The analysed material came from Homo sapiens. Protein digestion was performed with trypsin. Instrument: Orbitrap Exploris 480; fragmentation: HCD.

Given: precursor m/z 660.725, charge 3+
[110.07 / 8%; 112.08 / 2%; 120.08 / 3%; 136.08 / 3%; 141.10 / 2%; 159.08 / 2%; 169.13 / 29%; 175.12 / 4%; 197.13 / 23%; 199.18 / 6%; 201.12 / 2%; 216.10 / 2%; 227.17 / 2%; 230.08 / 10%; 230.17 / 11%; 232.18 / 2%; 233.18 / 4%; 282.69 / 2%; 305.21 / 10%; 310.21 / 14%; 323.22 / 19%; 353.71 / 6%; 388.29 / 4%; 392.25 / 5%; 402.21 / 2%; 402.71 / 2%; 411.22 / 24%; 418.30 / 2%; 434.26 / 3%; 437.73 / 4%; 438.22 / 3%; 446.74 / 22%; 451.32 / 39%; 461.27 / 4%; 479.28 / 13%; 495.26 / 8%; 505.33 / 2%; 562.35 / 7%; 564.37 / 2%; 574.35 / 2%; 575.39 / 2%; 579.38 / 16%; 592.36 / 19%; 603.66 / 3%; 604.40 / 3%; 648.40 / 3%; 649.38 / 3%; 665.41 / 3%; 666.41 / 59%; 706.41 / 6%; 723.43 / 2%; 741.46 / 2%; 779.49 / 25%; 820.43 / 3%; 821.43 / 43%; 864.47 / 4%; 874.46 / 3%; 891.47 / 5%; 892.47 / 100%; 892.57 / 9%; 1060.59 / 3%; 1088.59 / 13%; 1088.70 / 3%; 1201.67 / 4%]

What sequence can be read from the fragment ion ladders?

Converting the precursor at m/z 660.725 (3+) to neutral mass gives 1979.153 Da.

y ladder, starting at 19.018 for water plus a proton, read from the C-terminus:
y1 451.32: +432.30 = K(+304.21)
y2 579.38: +128.06 = Q
y3 666.41: +87.03 = S
y4 779.49: +113.08 = L/I
y5 892.57: +113.08 = L/I
y7 1088.70: +196.13 = possibly P + V
Gap between the last y ion and the whole peptide (MH+): 891.46 = a gap, not read here

b ladder, starting at 1.007 for a proton, read from the N-terminus:
b1 392.25: +391.24 = S with the terminal +304.21
b2 479.28: +87.03 = S
b3 592.36: +113.08 = L/I
b4 706.41: +114.05 = N
b5 821.43: +115.02 = D
b6 892.47: +71.04 = A
b8 1088.59: +196.12 = possibly P + V
b9 1201.67: +113.08 = L/I

These singly charged ions give only part of the sequence: (tmtpro)-SSLNDA[196.12 Da]LLSQK(tmtpro). Mass does not tell L from I, so L stands for either.

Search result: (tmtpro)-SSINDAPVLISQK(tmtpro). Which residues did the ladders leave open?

Gap 196.12 -> PV (196.121)
Peptide mass: 1979.155 Da (calculated).

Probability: 99%
Ions assigned:
b6 892.47
y3 666.41
b5 821.43
y1 451.32
internal PV-CO 169.13
y4 779.49
internal PV 197.13
b3 592.36
y2 579.38
internal PVL 310.21
b8 1088.59
b2 479.28
internal ND 230.08
intact tag 305.21
y5 892.57
y2-NH3 562.35
internal LI-CO 199.18
b4 706.41
b1 392.25
b9 1201.67
a6 864.47
b2-H2O 461.27
y3-NH3 649.38
a8 1060.59
y7 1088.70
b6-H2O 874.46
y3-H2O 648.40
internal SI 201.12
internal LI 227.17
a3 564.37
internal SQ 216.10
b3-H2O 574.35